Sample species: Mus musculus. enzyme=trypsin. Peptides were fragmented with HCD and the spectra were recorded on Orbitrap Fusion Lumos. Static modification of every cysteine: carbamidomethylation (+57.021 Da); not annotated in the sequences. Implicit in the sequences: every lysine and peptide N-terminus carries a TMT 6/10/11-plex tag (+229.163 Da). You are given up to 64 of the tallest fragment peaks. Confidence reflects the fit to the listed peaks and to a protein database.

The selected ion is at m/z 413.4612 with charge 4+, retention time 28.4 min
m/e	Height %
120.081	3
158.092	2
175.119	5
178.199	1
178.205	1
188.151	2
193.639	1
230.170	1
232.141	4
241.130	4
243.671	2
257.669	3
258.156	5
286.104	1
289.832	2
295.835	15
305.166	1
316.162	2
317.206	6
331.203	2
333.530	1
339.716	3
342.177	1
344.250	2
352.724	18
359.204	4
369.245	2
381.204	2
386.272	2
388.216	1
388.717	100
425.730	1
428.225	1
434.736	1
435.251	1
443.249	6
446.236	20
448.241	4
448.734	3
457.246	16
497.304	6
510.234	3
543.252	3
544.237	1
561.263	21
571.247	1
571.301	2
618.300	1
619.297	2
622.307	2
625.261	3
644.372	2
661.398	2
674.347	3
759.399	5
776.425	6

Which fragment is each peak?
y1 = 175.119, y4 = 510.234, y5 = 625.261, b1 = 386.272, b1^2 = 193.639, b2^2 = 257.669, b3 = 661.398, b3^2 = 331.203, b4 = 776.425, b4^2 = 388.717, b5^2 = 457.246, b5^3 = 305.166, b7^2 = 571.301, b7^3 = 381.204, y1-NH3 = 158.092, y2-CH4SO = 258.156, y3-CH4SO = 359.204, y4-CH4SO = 446.236, y5-CH4SO = 561.263, y6-CH4SO = 674.347, b2-NH3 = 497.304, b3-NH3 = 644.372, b4-NH3 = 759.399, b5-H2O^2 = 448.241, b5-NH3^2 = 448.734, imm(F) = 120.081, cleaved tag = 230.170

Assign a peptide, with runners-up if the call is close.
RQFDHLDSTM[Oxidation]R (99%)

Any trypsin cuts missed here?
Yes, 1; the enzyme did not cut after R1.

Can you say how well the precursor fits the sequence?
Compared with the calculated m/z (413.4609), the error amounts to +0.6 ppm.